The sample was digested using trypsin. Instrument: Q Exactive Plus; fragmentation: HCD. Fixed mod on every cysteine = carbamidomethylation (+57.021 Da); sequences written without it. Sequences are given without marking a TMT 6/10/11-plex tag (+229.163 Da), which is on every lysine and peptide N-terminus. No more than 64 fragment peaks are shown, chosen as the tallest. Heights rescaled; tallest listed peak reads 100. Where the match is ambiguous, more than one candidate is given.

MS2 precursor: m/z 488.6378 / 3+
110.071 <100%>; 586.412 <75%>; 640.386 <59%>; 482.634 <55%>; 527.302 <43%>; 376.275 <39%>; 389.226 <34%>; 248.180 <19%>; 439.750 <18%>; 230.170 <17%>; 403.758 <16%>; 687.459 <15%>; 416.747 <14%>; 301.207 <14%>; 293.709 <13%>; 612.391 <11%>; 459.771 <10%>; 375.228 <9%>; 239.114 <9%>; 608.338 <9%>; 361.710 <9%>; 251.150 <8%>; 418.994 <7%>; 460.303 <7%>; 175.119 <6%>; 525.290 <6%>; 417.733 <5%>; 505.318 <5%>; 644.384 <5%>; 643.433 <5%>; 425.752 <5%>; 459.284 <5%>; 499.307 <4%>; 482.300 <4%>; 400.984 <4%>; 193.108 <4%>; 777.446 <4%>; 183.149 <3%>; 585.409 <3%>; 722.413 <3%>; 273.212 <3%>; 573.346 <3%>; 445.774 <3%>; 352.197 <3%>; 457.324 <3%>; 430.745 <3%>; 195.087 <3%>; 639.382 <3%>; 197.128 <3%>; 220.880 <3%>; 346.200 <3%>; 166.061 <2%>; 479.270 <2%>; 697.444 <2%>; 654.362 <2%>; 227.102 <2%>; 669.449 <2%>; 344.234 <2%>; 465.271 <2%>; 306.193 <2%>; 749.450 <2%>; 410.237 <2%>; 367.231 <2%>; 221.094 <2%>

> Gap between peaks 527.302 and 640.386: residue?
For a gap of 113.084, the match is leucine or isoleucine (L/I), with residue mass 113.084.

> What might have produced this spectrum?
APEIHTPLK [high]

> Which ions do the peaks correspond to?
110.07 imm(H)
227.10 internal PE
230.17 whole tag
239.11 internal HT
251.15 internal IH
273.21 a(1)
293.71 y(3)++
301.21 b(1)
344.23 y(4)++
352.20 internal IHT
376.28 y(1)
389.23 b(5)++
403.76 y(5)-H2O++
430.75 b(6)-H2O++
439.75 b(6)++
460.30 y(6)-H2O++
479.27 b(7)-H2O++
482.63 parent-H2O+++
499.31 a(3)
527.30 b(3)
573.35 y(8)-H2O++
586.41 y(3)
612.39 a(4)
640.39 b(4)
669.45 y(4)-H2O
687.46 y(4)
749.45 a(5)
777.45 b(5)

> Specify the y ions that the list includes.
y1, y3 and y4.